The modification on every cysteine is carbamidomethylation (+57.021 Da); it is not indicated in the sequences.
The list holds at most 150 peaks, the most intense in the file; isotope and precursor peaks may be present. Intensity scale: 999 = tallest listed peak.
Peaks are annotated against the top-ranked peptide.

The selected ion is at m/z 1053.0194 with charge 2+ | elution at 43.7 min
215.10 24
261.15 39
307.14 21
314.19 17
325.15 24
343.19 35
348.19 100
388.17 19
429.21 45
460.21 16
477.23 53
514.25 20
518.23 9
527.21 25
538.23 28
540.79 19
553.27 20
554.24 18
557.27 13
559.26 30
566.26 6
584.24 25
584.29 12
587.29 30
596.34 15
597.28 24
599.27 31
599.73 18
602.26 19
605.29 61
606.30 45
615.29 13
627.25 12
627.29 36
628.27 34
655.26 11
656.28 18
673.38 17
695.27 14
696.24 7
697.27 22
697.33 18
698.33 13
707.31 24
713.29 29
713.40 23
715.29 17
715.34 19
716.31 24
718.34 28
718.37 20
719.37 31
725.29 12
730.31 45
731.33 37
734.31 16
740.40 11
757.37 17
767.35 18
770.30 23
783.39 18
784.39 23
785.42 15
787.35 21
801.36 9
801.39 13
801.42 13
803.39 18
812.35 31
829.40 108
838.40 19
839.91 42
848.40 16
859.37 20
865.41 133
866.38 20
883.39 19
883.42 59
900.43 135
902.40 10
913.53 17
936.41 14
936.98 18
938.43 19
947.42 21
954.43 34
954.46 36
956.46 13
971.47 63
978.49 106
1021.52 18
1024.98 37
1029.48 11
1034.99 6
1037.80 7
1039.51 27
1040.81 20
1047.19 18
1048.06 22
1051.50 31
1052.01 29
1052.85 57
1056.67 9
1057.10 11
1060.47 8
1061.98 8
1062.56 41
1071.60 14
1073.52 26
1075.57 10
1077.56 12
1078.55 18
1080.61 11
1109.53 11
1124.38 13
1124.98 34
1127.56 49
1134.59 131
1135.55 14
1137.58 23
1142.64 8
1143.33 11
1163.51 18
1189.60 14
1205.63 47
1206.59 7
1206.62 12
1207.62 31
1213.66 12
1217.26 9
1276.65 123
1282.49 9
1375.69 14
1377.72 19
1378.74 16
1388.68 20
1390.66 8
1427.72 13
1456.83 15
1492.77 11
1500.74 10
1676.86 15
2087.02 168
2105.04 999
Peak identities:
* 261.15 = y(3)
* 348.19 = y(4)
* 477.23 = y(5)
* 605.29 = y(6)
* 718.37 = y(7)
* 865.41 = y(8)
* 978.49 = y(9)
* 1077.56 = y(10)
* 1134.59 = y(11)
* 1205.63 = y(12)
* 1276.65 = y(13)
* 1676.86 = y(16)
* 429.21 = b(4)
* 615.29 = b(5)
* 730.31 = b(6)
* 829.40 = b(7)
* 900.43 = b(8)
* 971.47 = b(9)
* 1127.56 = b(11)
* 1500.74 = b(14)
* 460.21 = y(5)-NH3
* 848.40 = y(8)-NH3
* 325.15 = b(3)-NH3
* 597.28 = b(5)-H2O
* 713.29 = b(6)-NH3
* 812.35 = b(7)-NH3
* 883.39 = b(8)-NH3
* 954.43 = b(9)-NH3
* 1109.53 = b(11)-H2O
* 587.29 = a(5)
* 801.39 = a(7)
* 2105.04 = prec
* 518.23 = int(M(+15.99)IQE)
* 606.30 = y(6) isotope
* 1206.62 = y(12) isotope
Candidates, best first:
* NLNSWDVAAGVLM(+15.99)IQESGGK | 99%
Modifications: oxidation on M13 | Error: -0.8 ppm | Explained intensity: 54% | Precursor neutral mass: 2104.024 Da | Order taken from the database: N1-S4, G18-K20

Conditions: The sample comes from Caulobacter vibrioides NA1000. Sample details: strain: NA1000; material: whole cells. Digestion protease: trypsin. Recorded on timsTOF Pro.